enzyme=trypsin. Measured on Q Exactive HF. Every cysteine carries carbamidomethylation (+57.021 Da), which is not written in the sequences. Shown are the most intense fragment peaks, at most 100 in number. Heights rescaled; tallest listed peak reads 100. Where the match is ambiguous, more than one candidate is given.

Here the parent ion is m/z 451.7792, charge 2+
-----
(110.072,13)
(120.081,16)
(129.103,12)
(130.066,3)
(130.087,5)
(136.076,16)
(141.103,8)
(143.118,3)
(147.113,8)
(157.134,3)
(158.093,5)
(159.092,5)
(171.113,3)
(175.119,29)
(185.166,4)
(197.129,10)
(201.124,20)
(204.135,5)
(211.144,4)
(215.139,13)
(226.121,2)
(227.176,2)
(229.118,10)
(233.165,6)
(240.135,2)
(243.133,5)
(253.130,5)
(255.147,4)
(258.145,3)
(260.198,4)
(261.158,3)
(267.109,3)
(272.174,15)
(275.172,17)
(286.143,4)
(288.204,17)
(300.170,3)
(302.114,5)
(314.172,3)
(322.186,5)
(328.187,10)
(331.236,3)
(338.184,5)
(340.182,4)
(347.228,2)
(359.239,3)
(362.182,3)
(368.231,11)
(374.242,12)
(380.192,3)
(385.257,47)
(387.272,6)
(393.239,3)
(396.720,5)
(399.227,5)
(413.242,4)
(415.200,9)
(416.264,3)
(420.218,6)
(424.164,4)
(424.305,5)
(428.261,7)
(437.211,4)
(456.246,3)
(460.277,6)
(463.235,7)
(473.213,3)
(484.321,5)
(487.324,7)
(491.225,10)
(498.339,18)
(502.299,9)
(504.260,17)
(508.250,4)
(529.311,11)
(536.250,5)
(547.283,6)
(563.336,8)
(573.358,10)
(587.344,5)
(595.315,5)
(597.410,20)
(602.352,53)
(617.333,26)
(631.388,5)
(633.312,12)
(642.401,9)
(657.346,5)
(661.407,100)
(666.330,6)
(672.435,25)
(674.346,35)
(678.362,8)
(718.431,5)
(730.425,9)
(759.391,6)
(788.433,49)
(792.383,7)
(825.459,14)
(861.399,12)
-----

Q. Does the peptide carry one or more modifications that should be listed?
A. None.

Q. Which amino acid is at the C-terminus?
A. Arginine (R)

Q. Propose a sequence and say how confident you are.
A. LFIGSIPR - 95%

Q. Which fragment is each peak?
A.
175.119,y1
272.174,y2
385.257,y3
529.311,y5
642.401,y6
261.158,b2
374.242,b3
631.388,b6
158.093,y1-NH3
255.147,y2-NH3
368.231,y3-NH3
233.165,a2
120.081,F immonium
Likely co-fragmented peptide: LWDLVAGK [z=2] - y1 147.113, y2 204.135, y3 275.172, b2 300.170, b3 415.200, y5 487.324, y6 602.352, y7 788.433